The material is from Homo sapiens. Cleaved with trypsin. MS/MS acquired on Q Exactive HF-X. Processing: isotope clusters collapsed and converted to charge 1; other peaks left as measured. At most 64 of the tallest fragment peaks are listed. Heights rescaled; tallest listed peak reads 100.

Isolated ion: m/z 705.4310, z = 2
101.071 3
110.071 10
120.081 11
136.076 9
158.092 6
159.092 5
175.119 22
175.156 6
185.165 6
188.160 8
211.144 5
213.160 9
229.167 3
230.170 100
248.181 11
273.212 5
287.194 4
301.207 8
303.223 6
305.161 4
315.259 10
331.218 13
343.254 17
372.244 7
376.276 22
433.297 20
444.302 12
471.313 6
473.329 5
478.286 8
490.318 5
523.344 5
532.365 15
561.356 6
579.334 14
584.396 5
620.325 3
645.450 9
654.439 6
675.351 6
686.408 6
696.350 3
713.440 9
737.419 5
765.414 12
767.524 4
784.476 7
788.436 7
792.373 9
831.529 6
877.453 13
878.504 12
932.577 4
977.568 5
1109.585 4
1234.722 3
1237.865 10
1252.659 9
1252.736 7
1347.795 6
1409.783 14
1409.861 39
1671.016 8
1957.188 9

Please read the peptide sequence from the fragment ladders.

The precursor appears at m/z 705.4310 with charge 2+; its neutral mass is 1408.847 Da.

y ions, from the C-terminus, starting at water plus a proton (19.018):
y1 376.276: +357.258 = K(+229.16)
y2 433.297: +57.021 = G
y3 532.365: +99.068 = V
y4 645.450: +113.085 = L/I
y5 831.529: +186.079 = W
y6 932.577: +101.048 = T
Remaining mass between the last y ion and MH+: 477.28 = a gap that may be F + T, after taking off the terminal +229.16 (this step gives no order)

b series, reading in from the N-terminus, initial value a proton (1.007):
b1 331.218: +330.211 = T with the terminal +229.16
b2 478.286: +147.068 = F
b3 579.334: +101.048 = T
b4 765.414: +186.080 = W
b5 878.504: +113.090 = L/I
b6 977.568: +99.064 = V
Final b -> MH+ less water: 414.28 = a gap that may be G + K(+229.16) (this step gives no order)

(tmt)-TFTWLVGK(tmt) matches; calculated mass 1408.848 Da. Telling L from I takes more than these masses.

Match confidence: 99%
Fragment ions: 120.08 (immonium F); 159.09 (immonium W); 230.17 (whole tag); 303.22 (a1); 331.22 (b1); 376.28 (y1); 433.30 (y2); 478.29 (b2); 532.37 (y3); 579.33 (b3); 645.45 (y4); 737.42 (a4); 765.41 (b4); 831.53 (y5); 878.50 (b5); 932.58 (y6); 977.57 (b6); 1409.86 (prec)